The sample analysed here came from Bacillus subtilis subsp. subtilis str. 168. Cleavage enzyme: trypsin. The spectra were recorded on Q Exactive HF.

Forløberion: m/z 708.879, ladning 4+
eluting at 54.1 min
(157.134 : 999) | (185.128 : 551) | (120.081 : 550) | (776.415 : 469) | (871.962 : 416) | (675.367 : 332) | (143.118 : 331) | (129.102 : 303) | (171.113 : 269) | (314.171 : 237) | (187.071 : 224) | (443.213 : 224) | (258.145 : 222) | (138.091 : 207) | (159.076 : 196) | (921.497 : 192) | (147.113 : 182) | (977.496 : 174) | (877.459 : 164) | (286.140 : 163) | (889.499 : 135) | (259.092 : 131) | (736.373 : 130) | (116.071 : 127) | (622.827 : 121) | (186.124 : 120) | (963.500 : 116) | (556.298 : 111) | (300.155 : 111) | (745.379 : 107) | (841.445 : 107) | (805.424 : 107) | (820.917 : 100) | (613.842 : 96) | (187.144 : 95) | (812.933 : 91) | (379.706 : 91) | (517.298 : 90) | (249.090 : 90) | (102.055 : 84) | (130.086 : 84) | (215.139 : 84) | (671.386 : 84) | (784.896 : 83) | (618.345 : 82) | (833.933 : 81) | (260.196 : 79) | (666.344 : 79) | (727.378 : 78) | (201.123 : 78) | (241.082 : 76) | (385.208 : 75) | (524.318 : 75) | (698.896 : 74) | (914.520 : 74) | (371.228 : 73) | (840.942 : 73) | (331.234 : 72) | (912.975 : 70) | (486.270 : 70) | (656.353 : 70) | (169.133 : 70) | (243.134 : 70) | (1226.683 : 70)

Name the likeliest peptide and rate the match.
AIEEIGKPLGAFVASSGTGGTITGTGEALK - very high

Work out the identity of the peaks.
147.113 [y1 +K], 260.196 [y2 +L], 331.234 [y3 +A], 517.298 [y5 +GE], 618.345 [y6 +T], 675.367 [y7 +G], 776.415 [y8 +T], 889.499 [y9 +I], 877.459 [y19 2+], 912.975 [y20 2+ +A], 185.128 [b2 +AI], 314.171 [b3 +E], 443.213 [b4 +E], 556.298 [b5 +I], 1226.683 [b12], 613.842 [b12 2+], 698.896 [b14 2+ +VA], 129.102 [y1-H2O], 130.086 [y1-NH3], 379.706 [y8-H2O 2+], 622.827 [y14-H2O 2+], 666.344 [y15-H2O 2+], 745.379 [y17-H2O 2+], 963.500 [b21-H2O 2+], 157.134 [a2], 143.118 [int IG-CO], 159.076 [int AS], 171.113 [int IG], 186.124 [int GK], 187.071 [int GE], 187.144 [int TI-CO], 215.139 [int TI], 241.082 [int EE-H2O], 243.134 [int IE], 258.145 [int VAS], 259.092 [int EE], 300.155 [int EIG], 486.270 [int PLGAF], 102.055 [imm E], 120.081 [imm F]